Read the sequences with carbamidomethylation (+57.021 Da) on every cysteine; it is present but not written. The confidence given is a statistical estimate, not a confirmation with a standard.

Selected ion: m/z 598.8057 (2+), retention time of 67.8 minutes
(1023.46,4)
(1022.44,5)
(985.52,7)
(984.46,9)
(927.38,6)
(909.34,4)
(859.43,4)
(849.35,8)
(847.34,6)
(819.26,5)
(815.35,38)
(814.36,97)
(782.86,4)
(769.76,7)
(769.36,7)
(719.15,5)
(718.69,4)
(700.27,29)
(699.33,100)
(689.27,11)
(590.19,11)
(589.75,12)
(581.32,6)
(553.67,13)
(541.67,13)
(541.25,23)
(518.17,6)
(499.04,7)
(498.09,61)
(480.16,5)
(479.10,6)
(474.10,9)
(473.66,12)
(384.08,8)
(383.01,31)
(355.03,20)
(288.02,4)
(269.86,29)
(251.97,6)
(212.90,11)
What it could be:
- DPGLDPQWIR (prob. 99%)
Elemental formula: C54H81N15O16
Calculated mass: 1195.5986 Da
Precursor mass error: -1.4 ppm
Precursor neutral mass: 1195.597 Da
Residues the ladder does not order: P6-Q7
Identified fragments: [(288.02, "y2"), (474.10, "y3"), (699.33, "y5"), (814.36, "y6"), (927.38, "y7"), (984.46, "y8"), (541.25, "y9^2+"), (212.90, "b2"), (269.86, "b3"), (383.01, "b4"), (498.09, "b5"), (1022.44, "b9"), (251.97, "b3-H2O"), (355.03, "a4"), (589.75, "parent-H2O^2+"), (384.08, "b4 isotope"), (499.04, "b5 isotope"), (700.27, "y5 isotope"), (815.35, "y6 isotope"), (985.52, "y8 isotope"), (1023.46, "b9 isotope")]

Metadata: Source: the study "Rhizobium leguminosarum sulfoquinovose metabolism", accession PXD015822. The specimen is from Rhizobium cf. leguminosarum. Protease for the digest: trypsin. MS/MS on LTQ Orbitrap Elite, fragmentation by CID. Fragment tolerance: 0.5 m/z.